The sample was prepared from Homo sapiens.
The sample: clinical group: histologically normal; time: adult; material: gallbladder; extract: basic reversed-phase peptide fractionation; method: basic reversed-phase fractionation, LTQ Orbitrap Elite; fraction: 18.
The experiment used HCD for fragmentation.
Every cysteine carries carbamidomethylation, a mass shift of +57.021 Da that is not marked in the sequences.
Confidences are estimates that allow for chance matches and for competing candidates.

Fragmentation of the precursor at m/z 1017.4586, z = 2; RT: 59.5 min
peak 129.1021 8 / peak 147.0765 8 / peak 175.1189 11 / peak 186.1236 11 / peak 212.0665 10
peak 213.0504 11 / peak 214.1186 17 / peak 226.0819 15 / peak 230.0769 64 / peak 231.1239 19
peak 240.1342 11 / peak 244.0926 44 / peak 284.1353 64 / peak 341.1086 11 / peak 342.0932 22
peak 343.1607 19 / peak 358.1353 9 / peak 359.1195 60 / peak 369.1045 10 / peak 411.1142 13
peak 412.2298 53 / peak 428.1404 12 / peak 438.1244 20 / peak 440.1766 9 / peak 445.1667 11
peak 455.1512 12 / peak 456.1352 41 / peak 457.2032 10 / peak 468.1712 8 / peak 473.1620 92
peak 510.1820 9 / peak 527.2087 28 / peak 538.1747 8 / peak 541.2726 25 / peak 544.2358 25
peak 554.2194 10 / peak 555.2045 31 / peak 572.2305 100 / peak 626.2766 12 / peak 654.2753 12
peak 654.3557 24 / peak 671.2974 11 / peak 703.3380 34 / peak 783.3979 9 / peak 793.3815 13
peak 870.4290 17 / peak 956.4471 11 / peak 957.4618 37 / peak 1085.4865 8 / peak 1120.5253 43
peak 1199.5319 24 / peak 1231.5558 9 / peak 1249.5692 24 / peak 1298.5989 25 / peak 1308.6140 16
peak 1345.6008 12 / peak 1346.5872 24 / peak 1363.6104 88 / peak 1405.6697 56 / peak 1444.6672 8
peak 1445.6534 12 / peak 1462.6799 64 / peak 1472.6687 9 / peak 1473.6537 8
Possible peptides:
#1 DNENVVNEYSSELEKHQ: 99%
Modified residues: none
Order not fixed by the main ion series: D1-N2
Peaks accounted for: 572.2305 b5 | 473.1620 b4 | 1363.6104 y11 | 284.1353 y2 | 1462.6799 y12 | 230.0769 b2 | 359.1195 b3 | 412.2298 y3 | 244.0926 NE internal | 1120.5253 y9 | 456.1352 b4-NH3 | 957.4618 y8 | 555.2045 b5-NH3 | 544.2358 a5 | 541.2726 y4 | 1249.5692 y10 | 1346.5872 y11-NH3 | 654.3557 y5 | 342.0932 b3-NH3 | 343.1607 ENV internal | 870.4290 y7 | 214.1186 NV internal | 226.0819 NE-H2O internal | 455.1512 b4-H2O | 1345.6008 y11-H2O | 1445.6534 y12-NH3 | 654.2753 b6-NH3 | 671.2974 b6 | 445.1667 a4 | 341.1086 b3-H2O | 186.1236 NV-CO internal | 213.0504 b2-NH3 | 554.2194 b5-H2O | 457.2032 NENV internal | 212.0665 b2-H2O | 1231.5558 y10-H2O | 783.3979 y6 | 358.1353 NEN internal | 147.0765 y1 | 1444.6672 y12-H2O